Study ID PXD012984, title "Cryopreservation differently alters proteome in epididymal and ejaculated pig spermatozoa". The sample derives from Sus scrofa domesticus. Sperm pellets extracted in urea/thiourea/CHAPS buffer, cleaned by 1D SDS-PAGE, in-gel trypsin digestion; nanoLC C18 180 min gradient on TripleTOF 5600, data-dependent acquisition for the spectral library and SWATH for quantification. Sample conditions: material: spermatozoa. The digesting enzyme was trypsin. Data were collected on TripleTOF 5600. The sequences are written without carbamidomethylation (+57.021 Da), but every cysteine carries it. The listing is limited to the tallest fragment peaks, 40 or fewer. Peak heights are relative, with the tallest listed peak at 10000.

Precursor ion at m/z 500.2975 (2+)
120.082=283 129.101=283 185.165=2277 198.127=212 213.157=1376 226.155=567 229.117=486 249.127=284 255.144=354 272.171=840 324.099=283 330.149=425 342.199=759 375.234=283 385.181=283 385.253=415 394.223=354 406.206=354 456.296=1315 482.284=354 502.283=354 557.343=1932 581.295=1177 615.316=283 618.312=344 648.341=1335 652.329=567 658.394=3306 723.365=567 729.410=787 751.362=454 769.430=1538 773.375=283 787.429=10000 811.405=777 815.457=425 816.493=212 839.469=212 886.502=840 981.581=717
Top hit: LVETTALPR
Estimated probability: 0.99
Calculated monoisotopic mass: 998.5760 Da
Mass error: +4.4 ppm
Intensity explained: 68%
Cleavages seen: 7 of 8
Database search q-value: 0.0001
Measured neutral mass: 998.580 Da
Order taken from the database: P8-R9
Labelled peaks: 185.165 [a(2)] | 213.157 [b(2)] | 229.117 [internal VE] | 255.144 [y(2)-NH3] | 272.171 [y(2)] | 342.199 [b(3)] | 385.253 [y(3)] | 394.223 [y(7)++] | 456.296 [y(4)] | 557.343 [y(5)] | 658.394 [y(6)] | 769.430 [y(7)-H2O] | 787.429 [y(7)] | 886.502 [y(8)]